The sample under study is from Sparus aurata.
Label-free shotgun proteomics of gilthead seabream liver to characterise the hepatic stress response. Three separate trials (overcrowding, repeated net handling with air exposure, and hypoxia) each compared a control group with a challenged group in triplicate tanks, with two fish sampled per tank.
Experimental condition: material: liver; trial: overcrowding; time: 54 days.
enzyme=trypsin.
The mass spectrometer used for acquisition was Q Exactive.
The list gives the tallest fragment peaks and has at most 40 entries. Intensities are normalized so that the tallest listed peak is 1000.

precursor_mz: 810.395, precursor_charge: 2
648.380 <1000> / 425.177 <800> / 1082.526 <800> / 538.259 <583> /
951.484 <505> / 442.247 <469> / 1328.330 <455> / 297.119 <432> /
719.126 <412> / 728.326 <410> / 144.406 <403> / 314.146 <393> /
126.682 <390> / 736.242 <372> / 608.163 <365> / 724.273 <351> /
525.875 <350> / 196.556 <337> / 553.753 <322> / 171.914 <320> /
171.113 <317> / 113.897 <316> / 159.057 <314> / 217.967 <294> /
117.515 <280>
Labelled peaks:
y5 648.380
y8 951.484
y9 1082.526
b3 297.119
b4 425.177
b5 538.259
int. ANQ 314.146
Candidate: (pyro)-QANQLMSTDPTRFK - 0.90
Formula: C69H110N20O23S
Theoretical neutral mass: 1618.7773 Da
Explained intensity: 41%
Bonds covered: 5 of 13
Species: Sparus aurata
Measured neutral mass: 1618.775 Da
Residues the ladder does not order: Q1-N3, S7-D9, P10-K14